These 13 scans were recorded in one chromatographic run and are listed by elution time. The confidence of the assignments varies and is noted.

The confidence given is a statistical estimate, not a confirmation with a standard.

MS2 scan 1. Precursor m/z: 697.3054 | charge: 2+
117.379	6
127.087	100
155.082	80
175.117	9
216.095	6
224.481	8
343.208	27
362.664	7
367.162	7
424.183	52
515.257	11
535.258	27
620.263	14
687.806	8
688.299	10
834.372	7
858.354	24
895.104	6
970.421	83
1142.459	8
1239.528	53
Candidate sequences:
1. GPPGDPDQN(+0.98)GDAPR	0.80
2. GPPGDPDQ(+0.98)NGDAPR	0.05
Organism: Psylliodes chrysocephalus
Ions assigned (top candidate): y1 175.117 | y3 343.208 | y5 515.257 | y9 970.421 | y11 1142.459 | y12 1239.528 | y12(2+) 620.263 | b2 155.082 | b5 424.183 | a2 127.087 | precursor-H2O(2+) 688.299 | int PPGD 367.162

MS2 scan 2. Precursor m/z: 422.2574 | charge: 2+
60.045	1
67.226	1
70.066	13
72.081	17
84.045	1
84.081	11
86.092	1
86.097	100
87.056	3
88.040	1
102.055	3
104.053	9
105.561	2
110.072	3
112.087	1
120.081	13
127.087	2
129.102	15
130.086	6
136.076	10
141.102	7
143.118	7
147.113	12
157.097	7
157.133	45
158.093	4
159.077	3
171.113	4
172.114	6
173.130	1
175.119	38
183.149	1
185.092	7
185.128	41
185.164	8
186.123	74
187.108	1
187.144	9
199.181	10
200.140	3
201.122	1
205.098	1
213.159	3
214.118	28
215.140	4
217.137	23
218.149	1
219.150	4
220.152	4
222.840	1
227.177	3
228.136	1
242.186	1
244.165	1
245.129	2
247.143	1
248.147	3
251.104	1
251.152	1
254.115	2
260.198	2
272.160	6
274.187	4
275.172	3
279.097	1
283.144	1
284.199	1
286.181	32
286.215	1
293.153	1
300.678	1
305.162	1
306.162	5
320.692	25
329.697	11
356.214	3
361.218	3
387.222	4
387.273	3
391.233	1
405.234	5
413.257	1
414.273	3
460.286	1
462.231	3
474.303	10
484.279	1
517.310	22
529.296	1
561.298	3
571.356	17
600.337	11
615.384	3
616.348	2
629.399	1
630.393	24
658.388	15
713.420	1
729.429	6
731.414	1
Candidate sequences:
1. LASPSLVR as its M+1 isotope	0.90
Monoisotopic mass: 841.5022 Da
Organism: Psylliodes chrysocephalus
Ions assigned: y1 175.119 | y2 274.187 | y3 387.273 | y4 474.303 | y5 571.356 | y5(2+) 286.181 | y6 658.388 | y6(2+) 329.697 | y7 729.429 | b2 185.128 | b3 272.160 | y1-NH3 158.093 | y6-H2O(2+) 320.692 | y7-H2O(2+) 356.214 | a2 157.133 | a3 244.165 | int SP-CO 157.097 | int AS 159.077 | int SL-CO 173.130 | int SP 185.092 | int LV-CO 185.164 | int SL 201.122 | int LV 213.159 | Imm-S 60.045 | Imm-P 70.066 | Imm-V 72.081 | Imm-L/I 86.097 | Imm-R-NH3 112.087

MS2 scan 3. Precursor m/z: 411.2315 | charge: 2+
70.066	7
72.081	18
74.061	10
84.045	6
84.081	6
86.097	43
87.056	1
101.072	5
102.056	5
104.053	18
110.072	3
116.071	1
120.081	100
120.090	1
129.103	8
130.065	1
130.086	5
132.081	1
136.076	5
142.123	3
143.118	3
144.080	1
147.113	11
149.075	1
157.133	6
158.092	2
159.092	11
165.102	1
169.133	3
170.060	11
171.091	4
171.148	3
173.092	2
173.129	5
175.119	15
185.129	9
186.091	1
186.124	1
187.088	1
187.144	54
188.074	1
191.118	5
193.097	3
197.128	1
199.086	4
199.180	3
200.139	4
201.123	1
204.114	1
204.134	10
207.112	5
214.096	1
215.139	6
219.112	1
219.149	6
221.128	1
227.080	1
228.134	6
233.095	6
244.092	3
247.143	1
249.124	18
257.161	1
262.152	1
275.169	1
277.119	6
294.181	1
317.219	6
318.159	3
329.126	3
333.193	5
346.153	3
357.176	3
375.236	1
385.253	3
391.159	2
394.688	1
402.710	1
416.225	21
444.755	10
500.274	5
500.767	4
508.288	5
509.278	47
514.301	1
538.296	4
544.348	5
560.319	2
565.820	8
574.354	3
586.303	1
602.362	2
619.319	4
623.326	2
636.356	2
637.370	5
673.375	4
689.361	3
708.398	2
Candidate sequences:
1. FENLIGK as its M+1 isotope	0.85
Monoisotopic mass: 819.4491 Da
Organism: Psylliodes chrysocephalus
Ions assigned: y1 147.113 | y2 204.134 | y3 317.219 | y5 544.348 | b2 277.119 | b3 391.159 | y1-H2O 129.103 | y1-NH3 130.086 | y2-H2O 186.124 | a2 249.124 | int ENL 357.176 | Imm-E-H2O 84.045 | Imm-K-NH3 84.081 | Imm-L/I 86.097 | Imm-N 87.056 | Imm-E 102.056 | Imm-F 120.081

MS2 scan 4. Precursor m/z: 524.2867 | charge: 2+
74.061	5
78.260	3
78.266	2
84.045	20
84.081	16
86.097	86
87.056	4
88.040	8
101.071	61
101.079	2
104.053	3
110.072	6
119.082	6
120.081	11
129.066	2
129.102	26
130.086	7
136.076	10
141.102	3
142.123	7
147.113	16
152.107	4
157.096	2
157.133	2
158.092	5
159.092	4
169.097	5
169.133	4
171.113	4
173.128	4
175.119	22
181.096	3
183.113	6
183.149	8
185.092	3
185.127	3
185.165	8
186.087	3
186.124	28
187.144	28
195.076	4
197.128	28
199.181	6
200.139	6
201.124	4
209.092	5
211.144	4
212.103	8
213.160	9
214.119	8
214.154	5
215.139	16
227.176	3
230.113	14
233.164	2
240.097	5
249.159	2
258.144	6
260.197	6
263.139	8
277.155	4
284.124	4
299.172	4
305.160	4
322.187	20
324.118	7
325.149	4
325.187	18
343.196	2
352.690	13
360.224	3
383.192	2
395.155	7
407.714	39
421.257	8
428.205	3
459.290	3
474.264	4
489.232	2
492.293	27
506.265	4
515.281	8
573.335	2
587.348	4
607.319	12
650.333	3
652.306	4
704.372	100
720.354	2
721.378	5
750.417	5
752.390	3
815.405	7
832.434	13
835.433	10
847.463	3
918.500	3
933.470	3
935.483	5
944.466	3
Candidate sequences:
1. LTQPDAVFR as its M+1 isotope	0.99
Monoisotopic mass: 1045.5556 Da
Organism: Psylliodes chrysocephalus
Ions assigned: y1 175.119 | y2 322.187 | y3 421.257 | y4 492.293 | y5 607.319 | y6 704.372 | y6(2+) 352.690 | y7 832.434 | b2 215.139 | b3 343.196 | y1-NH3 158.092 | y2-NH3 305.160 | y7-NH3 815.405 | y7-H2O(2+) 407.714 | b2-H2O 197.128 | b3-H2O 325.187 | a2 187.144 | int AV 171.113 | int TQ-H2O 212.103 | int TQ 230.113 | int PDA 284.124 | int PDAV 383.192 | Imm-T 74.061 | Imm-Q-NH3 84.045 | Imm-L/I 86.097 | Imm-D 88.040 | Imm-Q 101.071 | Imm-F 120.081

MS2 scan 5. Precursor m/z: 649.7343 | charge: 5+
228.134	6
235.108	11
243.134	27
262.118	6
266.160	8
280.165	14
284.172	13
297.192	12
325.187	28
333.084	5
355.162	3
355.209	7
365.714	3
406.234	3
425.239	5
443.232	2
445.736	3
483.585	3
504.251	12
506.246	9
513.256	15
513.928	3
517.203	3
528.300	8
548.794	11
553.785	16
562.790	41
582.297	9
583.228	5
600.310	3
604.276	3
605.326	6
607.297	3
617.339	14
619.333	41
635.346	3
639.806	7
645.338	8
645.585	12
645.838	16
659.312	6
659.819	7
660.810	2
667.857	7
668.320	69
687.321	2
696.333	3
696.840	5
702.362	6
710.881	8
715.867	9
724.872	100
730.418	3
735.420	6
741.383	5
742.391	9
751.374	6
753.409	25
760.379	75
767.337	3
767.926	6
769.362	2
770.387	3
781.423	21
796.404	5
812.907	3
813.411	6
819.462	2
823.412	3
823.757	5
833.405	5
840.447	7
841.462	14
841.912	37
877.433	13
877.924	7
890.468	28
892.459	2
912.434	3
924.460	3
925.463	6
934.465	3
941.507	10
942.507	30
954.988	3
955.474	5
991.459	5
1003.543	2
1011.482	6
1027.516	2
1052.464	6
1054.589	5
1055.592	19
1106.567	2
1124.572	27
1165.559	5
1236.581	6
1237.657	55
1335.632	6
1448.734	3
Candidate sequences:
1. IPVN(+0.98)SHFQTVLPNIYAIGDC(+57.02)IHGPMLAHK as its M+1 isotope	0.90
Monoisotopic mass: 3242.6369 Da
Organism: Psylliodes chrysocephalus
Ions assigned: y2 284.172 | y3 355.209 | y7 753.409 | y8 890.468 | y8(2+) 445.736 | y9 1003.543 | y10(2+) 582.297 | y11(2+) 639.806 | y12 1335.632 | y12(2+) 668.320 | y14(2+) 760.379 | y15(2+) 841.912 | y17(2+) 955.474 | b4 425.239 | b7 796.404 | b8 924.460 | b9(2+) 513.256 | b10 1124.572 | b10(2+) 562.790 | b11 1237.657 | b11(2+) 619.333 | b12(2+) 667.857 | b13(2+) 724.872 | b14(2+) 781.423 | y2-H2O 266.160 | y12-H2O(2+) 659.312 | y14-H2O(2+) 751.374 | y15-NH3(2+) 833.405 | b9-H2O(2+) 504.251 | b10-H2O 1106.567 | b10-H2O(2+) 553.785 | b13-H2O(2+) 715.867 | int NI 228.134 | int YA 235.108 | int LPN 325.187 | int GDC(+57.02) 333.084 | y12-H2O(2+) isotope 659.819 | b8 isotope 925.463

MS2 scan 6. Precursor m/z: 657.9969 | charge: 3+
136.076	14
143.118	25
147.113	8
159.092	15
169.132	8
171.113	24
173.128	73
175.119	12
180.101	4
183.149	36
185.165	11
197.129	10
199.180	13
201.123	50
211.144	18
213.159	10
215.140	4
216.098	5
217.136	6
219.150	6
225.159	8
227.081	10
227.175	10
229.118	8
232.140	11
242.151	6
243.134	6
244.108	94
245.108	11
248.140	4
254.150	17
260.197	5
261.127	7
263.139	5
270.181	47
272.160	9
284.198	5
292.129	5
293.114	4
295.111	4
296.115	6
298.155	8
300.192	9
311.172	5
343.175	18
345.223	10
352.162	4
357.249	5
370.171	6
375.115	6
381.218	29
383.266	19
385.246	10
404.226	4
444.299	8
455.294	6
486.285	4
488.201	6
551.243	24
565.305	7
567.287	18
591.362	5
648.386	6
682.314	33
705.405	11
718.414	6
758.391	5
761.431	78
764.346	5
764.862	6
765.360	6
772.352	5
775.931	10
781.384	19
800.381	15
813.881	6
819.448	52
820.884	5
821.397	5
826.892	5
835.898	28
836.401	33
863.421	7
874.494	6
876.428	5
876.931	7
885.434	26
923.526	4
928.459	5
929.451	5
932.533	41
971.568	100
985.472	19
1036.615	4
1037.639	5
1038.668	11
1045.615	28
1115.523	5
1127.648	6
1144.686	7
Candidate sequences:
1. ASLIISDGDIGFVDYQTR as its M+2 isotope	0.90
Monoisotopic mass: 1968.9793 Da
Organism: Psylliodes chrysocephalus
Ions assigned: y1 175.119 | y3 404.226 | y4 567.287 | y5 682.314 | y6 781.384 | y7 928.459 | y8 985.472 | b3 272.160 | b4 385.246 | y6-NH3 764.346 | b3-H2O 254.150 | a4 357.249 | Imm-Y 136.076

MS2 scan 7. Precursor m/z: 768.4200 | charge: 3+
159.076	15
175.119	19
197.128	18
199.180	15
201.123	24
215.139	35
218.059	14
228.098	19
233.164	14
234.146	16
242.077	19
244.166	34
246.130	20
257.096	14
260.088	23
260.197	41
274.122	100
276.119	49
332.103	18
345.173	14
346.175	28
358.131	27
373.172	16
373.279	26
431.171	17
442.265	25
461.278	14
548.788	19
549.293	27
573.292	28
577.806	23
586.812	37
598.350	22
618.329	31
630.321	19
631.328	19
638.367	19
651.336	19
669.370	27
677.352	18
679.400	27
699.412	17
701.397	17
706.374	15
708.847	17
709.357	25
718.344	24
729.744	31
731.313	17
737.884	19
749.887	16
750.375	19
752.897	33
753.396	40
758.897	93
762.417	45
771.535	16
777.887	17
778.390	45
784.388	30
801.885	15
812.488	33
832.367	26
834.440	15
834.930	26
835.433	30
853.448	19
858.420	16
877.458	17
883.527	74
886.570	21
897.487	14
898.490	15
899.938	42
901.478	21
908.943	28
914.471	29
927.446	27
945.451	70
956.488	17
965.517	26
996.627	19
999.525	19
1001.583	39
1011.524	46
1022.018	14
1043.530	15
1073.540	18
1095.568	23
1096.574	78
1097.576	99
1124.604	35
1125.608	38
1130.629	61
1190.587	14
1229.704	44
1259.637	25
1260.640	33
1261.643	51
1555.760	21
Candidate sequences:
1. DSGLKDDTIKVEDDALTILIK as its M+1 isotope	0.99
Monoisotopic mass: 2301.2315 Da
Organism: Psylliodes chrysocephalus
Ions assigned: y2 260.197 | y3 373.279 | y7 771.535 | y8 886.570 | y9 1001.583 | y10 1130.629 | y11 1229.704 | y12(2+) 679.400 | y20(3+) 729.744 | b3 260.088 | b4 373.172 | b7 731.313 | b8 832.367 | b9 945.451 | b10 1073.540 | b11(2+) 586.812 | b12(2+) 651.336 | b13(2+) 708.847 | b15(2+) 801.885 | b16(2+) 858.420 | b17(2+) 908.943 | b19(2+) 1022.018 | b3-H2O 242.077 | b9-H2O 927.446 | b11-H2O(2+) 577.806 | b17-H2O(2+) 899.938 | b18-H2O(2+) 956.488 | precursor-NH3(3+) 762.417

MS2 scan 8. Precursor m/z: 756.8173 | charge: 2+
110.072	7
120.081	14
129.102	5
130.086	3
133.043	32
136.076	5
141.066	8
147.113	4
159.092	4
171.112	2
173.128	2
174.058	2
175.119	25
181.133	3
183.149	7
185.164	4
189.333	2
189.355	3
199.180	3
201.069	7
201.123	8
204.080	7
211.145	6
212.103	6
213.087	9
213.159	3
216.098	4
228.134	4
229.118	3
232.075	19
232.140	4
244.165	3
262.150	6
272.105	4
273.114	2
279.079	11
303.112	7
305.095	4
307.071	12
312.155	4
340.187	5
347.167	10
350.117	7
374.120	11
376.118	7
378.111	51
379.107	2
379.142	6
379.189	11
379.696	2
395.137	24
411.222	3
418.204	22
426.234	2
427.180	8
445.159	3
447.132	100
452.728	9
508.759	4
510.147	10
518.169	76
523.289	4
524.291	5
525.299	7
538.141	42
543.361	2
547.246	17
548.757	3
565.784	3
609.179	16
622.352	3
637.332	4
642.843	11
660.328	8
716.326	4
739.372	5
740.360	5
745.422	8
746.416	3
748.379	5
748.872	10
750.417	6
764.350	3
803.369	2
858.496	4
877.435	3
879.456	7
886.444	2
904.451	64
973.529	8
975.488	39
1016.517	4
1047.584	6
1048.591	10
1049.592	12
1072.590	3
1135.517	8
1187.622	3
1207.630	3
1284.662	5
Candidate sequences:
1. C(+39.99)YAC(+57.02)AFPIEAGDR	0.75
Ions assigned: y1 175.119 | y3 347.167 | y4 418.204 | y5 547.246 | y6 660.328 | y8 904.451 | y8(2+) 452.728 | y9 975.488 | y10 1135.517 | b2 307.071 | b3 378.111 | b4 538.141 | b5 609.179 | y7-H2O 739.372 | y7-NH3 740.360 | y8-H2O 886.444 | a2 279.079 | a3 350.117 | a4 510.147 | int AC(+57.02)A 303.112 | int PIE 340.187 | int C(+57.02)AF 379.142 | int YAC(+57.02) 395.137 | int PIEA 411.222 | Imm-F 120.081 | Imm-C(cam) 133.043 | Imm-Y 136.076

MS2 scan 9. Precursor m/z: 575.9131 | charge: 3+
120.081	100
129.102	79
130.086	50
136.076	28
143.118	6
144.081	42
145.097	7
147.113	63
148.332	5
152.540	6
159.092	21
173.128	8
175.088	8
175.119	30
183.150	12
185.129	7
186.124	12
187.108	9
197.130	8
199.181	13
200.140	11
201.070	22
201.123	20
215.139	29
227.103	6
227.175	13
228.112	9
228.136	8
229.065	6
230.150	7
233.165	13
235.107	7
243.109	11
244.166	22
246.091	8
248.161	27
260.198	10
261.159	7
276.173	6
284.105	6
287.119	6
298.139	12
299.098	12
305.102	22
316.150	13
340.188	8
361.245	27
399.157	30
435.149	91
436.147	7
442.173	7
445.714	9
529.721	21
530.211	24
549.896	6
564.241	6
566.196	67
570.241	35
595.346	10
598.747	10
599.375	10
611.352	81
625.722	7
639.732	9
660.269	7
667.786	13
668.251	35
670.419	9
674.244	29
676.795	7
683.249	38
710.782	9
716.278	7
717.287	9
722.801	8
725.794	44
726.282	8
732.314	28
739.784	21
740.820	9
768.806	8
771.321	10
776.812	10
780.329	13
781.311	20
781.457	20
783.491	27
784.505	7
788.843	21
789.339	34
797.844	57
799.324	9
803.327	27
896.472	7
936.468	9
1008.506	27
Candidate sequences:
1. MNQGVWDFDFSLTK, carrying a calcium ion in place of two protons (+37.947 Da) at an undetermined site	0.90
Organism: Psylliodes chrysocephalus
Ions assigned: y1 147.113 | y2 248.161 | y3 361.245 | y5 595.346 | y9(2+) 598.747 | y11(2+) 676.795 | y12(2+) 740.820 | y13(2+) 797.844 | b2 246.091 | y1-H2O 129.102 | y1-NH3 130.086 | y2-H2O 230.150 | y11-H2O(2+) 667.786 | y12-NH3(2+) 732.314 | y13-H2O(2+) 788.843 | y13-NH3(2+) 789.339 | b2-NH3 229.065 | precursor-NH3(3+) 570.241 | Imm-F 120.081 | Imm-W 159.092

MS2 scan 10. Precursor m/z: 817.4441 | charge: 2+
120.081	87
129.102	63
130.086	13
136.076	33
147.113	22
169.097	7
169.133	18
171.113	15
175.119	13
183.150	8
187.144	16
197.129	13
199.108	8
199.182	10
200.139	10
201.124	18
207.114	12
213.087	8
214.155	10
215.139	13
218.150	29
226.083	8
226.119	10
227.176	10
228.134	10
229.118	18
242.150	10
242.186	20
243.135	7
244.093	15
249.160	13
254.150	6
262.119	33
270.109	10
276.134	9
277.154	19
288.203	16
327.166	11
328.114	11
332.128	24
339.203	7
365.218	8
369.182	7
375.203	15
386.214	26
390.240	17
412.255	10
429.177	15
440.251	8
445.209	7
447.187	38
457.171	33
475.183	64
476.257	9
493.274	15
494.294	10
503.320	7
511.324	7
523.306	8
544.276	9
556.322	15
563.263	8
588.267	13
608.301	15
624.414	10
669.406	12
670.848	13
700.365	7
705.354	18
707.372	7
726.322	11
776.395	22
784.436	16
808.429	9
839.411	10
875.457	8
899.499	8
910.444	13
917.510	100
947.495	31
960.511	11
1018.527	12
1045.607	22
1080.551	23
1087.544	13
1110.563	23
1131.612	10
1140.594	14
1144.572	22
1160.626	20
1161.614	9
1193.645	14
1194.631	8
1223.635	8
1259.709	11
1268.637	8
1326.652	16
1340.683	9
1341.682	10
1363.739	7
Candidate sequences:
1. TPAGLLGLAIC(+57.02)YDLR as its M+1 isotope	0.90
Monoisotopic mass: 1631.8705 Da
Organism: Psylliodes chrysocephalus
Ions assigned: y1 175.119 | y2 288.203 | y5 726.322 | y6 839.411 | y7 910.444 | y9 1080.551 | y10 1193.645 | y12 1363.739 | b2 199.108 | b4 327.166 | b5 440.251 | a2 171.113 | a3 242.150 | a5 412.255 | precursor-NH3(2+) 808.429 | Imm-Y 136.076

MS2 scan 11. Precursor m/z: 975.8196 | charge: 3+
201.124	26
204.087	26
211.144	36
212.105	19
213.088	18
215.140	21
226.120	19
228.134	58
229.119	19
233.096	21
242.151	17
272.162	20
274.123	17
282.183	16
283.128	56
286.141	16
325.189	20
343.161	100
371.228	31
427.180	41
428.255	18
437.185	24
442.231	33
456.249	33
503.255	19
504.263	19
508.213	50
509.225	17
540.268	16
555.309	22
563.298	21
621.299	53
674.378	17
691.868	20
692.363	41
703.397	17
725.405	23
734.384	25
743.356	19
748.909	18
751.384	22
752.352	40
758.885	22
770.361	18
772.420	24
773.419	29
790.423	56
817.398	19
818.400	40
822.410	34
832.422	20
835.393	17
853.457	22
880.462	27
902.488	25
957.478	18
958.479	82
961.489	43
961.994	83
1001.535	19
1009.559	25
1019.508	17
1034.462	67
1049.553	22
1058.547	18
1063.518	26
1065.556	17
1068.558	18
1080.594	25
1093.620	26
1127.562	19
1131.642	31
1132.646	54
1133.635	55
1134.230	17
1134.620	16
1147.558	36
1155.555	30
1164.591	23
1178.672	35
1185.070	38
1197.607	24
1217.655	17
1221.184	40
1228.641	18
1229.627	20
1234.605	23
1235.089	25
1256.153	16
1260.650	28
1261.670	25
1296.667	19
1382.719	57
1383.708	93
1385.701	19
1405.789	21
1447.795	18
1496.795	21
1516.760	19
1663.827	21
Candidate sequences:
1. LNDLVDESDPDVDIPNIVHAFQTAER as its M+3 isotope	0.50
2. LNDLVDESDPDVDIPN(+0.98)IVHAFQTAER as its M+2 isotope	0.40
Organism: Psylliodes chrysocephalus
Ions assigned (top candidate): y6 751.384 | y7 822.410 | y9 1058.547 | y12 1382.719 | y12(2+) 691.868 | y17(2+) 961.489 | b2 228.134 | b3 343.161 | b4 456.249 | b5 555.309 | y12(2+) isotope 692.363 | y17(2+) isotope 961.994

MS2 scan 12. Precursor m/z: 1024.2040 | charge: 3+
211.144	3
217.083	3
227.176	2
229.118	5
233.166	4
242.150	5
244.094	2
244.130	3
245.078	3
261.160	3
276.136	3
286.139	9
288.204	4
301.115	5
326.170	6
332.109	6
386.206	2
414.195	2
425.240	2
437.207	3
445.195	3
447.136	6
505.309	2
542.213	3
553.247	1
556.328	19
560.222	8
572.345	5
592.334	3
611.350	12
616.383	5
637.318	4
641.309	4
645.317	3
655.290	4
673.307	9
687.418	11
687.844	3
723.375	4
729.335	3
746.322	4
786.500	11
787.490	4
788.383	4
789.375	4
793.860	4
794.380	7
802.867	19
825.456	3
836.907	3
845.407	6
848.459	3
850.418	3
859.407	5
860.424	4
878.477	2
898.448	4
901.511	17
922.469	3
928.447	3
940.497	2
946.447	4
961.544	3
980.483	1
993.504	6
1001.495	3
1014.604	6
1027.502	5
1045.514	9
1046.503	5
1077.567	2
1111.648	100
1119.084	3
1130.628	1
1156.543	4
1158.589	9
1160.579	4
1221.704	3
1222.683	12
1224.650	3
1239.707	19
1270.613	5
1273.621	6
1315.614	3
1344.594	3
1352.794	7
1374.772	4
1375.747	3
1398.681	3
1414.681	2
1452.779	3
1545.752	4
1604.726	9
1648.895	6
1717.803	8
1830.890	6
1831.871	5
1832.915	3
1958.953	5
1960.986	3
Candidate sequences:
1. IFDQHFGTVLDTDDLLQPIDVANTLLR as its M+1 isotope	0.99
Monoisotopic mass: 3068.5819 Da
Organism: Psylliodes chrysocephalus
Ions assigned: y2 288.204 | y5 616.383 | y6 687.418 | y8 901.511 | y9 1014.604 | y10 1111.648 | y10(2+) 556.328 | y11 1239.707 | y12 1352.794 | y15(2+) 848.459 | b2 261.160 | b5 641.309 | b6 788.383 | b7 845.407 | b8 946.447 | b9 1045.514 | b10 1158.589 | b11 1273.621 | b11(2+) 637.318 | b12(2+) 687.844 | b14 1604.726 | b14(2+) 802.867 | b15 1717.803 | b15(2+) 859.407 | b16 1830.890 | b17 1958.953 | y11-H2O 1221.704 | y11-NH3 1222.683 | y11-H2O(2+) 611.350 | b7-H2O(2+) 414.195 | b8-H2O 928.447 | b9-H2O 1027.502 | b14-H2O(2+) 793.860 | b15-H2O(2+) 850.418 | a2 233.166 | int PI 211.144 | int DT 217.083 | int LL 227.176 | int LD 229.118 | int LQ 242.150 | int DQ 244.094 | int DVA 286.139 | int PID 326.170 | int DTD 332.109 | int VANT 386.206 | int PIDV 425.240 | int LDTD 445.195 | int DTDD 447.136

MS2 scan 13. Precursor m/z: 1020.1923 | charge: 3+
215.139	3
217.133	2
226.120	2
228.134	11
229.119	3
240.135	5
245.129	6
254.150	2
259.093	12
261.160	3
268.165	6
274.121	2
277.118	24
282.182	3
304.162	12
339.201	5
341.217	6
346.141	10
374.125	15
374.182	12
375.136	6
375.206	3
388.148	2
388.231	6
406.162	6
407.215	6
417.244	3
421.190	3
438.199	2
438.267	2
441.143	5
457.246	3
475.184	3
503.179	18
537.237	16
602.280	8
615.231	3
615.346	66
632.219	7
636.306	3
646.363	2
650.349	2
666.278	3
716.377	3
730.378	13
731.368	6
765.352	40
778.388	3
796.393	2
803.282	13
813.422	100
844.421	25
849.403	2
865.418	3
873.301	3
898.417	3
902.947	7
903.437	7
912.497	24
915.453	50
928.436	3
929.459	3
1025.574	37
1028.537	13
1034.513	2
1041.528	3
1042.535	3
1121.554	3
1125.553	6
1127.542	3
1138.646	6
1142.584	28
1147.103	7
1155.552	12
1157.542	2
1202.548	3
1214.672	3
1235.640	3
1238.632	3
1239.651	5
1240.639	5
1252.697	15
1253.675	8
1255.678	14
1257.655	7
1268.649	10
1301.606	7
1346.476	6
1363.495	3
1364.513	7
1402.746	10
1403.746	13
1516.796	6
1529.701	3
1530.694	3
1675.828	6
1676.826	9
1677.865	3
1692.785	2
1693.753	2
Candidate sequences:
1. VEPFEYPPDQVLDYINILVPNVDNVR as its M+1 isotope	0.99
Monoisotopic mass: 3056.5495 Da
Organism: Psylliodes chrysocephalus
Ions assigned: y3 388.231 | y6 716.377 | y7 813.422 | y7(2+) 407.215 | y8 912.497 | y9 1025.574 | y10 1138.646 | y11 1252.697 | y20(2+) 1147.103 | b2 229.119 | b5 602.280 | b6 765.352 | b10 1202.548 | b11 1301.606 | b13 1529.701 | b14 1692.785 | y7-NH3 796.393 | y18-NH3(2+) 1041.528 | int QVL 341.217 | int PPDQ 438.199 | int PFEY 537.237 | int PPDQVL 650.349 | b13 isotope 1530.694

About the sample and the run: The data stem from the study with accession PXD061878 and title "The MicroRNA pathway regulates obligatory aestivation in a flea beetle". The sample was taken from Psylliodes chrysocephalus. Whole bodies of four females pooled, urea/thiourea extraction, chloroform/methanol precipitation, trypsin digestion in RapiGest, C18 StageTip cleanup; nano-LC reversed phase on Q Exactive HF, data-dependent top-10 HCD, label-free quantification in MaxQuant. Protease: trypsin. The technique used to fragment the peptides was HCD.